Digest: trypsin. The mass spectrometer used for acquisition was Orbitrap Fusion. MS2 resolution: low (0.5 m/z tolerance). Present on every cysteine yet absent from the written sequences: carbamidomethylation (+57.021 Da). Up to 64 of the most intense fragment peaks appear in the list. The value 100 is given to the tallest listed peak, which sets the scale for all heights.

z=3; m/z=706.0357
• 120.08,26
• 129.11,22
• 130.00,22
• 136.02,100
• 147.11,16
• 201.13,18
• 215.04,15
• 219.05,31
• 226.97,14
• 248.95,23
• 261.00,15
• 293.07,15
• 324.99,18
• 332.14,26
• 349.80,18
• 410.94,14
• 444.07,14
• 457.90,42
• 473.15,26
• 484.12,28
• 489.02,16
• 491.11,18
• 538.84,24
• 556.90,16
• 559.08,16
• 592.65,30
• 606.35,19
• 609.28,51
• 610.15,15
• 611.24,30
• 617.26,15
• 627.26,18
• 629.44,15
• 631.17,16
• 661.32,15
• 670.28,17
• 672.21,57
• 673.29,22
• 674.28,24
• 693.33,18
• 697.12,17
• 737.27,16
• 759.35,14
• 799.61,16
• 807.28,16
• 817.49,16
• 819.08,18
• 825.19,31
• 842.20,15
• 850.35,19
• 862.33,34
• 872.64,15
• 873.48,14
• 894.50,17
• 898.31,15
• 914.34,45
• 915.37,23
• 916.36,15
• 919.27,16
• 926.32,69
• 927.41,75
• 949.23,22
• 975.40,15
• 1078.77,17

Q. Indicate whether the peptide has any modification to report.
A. Yes, modified as follows: oxidation on M1 and oxidation on M15.

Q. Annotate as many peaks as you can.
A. 147.11 = y1, 609.28 = y5, 825.19 = y7, 926.32 = y8, 219.05 = b2, 332.14 = b3, 559.08 = b5, 672.21 = b6, 914.34 = b8, 457.90 = b8++, 130.00 = y1-NH3, 807.28 = y7-H2O, 136.02 = imm. Y, 610.15 = y5 iso1, 673.29 = b6 iso1, 915.37 = b8 iso1

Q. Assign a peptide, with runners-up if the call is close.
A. M[Oxidation]ALVQLLEYLTSELM[Oxidation]TTK
How sure: firm, 99%
Competing matches: none in contention